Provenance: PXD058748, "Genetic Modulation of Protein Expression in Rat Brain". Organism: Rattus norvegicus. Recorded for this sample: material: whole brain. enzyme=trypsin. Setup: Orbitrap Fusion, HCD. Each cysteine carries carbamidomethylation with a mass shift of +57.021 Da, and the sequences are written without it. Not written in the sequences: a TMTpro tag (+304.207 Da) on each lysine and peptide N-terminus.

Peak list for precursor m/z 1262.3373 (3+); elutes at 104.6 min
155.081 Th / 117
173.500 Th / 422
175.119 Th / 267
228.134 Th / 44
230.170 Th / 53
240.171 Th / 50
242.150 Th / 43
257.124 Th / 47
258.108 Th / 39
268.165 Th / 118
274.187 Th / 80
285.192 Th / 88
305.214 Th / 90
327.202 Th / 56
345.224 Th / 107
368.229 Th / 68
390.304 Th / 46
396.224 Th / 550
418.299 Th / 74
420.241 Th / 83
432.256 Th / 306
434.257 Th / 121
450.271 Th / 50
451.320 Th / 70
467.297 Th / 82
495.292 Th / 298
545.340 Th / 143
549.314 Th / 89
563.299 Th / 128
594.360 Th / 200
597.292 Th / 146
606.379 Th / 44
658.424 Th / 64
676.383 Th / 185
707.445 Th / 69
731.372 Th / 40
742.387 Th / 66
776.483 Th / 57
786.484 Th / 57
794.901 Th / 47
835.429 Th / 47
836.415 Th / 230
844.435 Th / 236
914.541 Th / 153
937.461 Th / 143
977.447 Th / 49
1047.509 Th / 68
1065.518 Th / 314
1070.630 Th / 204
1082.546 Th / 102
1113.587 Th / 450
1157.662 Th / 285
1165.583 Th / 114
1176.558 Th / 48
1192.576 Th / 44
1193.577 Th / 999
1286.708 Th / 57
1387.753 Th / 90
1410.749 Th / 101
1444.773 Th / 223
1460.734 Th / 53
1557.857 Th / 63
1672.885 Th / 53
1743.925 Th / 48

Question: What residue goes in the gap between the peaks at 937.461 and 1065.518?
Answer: Taking the difference yields 128.057, in agreement with glutamine (Q), residue mass 128.059.

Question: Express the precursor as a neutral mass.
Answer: 3783.990 Da = 3 × (m/z − 1.00728).

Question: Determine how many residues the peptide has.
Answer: It has 33 residues.

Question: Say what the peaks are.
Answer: 175.12 [y1 +R], 274.19 [y2 +V], 345.22 [y3 +A], 432.26 [y4 +S], 545.34 [y5 +L], 658.42 [y6 +L], 786.48 [y7 +Q], 914.54 [y8 +Q], 1070.63 [y10 +GV], 1157.66 [y11 +S], 1286.71 [y12 +E], 1387.75 [y13 +T], 1444.77 [y14 +G], 1557.86 [y15 +L], 1672.89 [y16 +D], 1743.93 [y17 +A], 434.26 [b1 +E], 563.30 [b2 +E], 676.38 [b3 +L], 836.42 [b4 +C], 937.46 [b5 +T], 1065.52 [b6 +Q], 1193.58 [b7 +Q], 1460.73 [b10 +PGL], 1047.51 [b6-H2O], 1176.56 [b7-NH3], 1165.58 [a7], 155.08 [int PG], 228.13 [int QV], 242.15 [int LQ], 257.12 [int QQ], 258.11 [int AAD], 268.17 [int PGL], 327.20 [int QVV], 396.22 [int QPGL], 495.29 [int PGLQV], 594.36 [int PGLQVV], 305.21 [intact tag]

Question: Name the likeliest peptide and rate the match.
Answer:
- EELCTQQPGLQVVLAAADLGTESGVQQLLSAVR (confident, 99%)

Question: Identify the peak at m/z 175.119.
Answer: What appears at m/z 175.119 is y1, namely the last residue (R), charge 1+.

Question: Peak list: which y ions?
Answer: y1, y2, y3, y4, y5, y6, y7, y8, y10, y11, y12, y13, y14, y15, y16 and y17.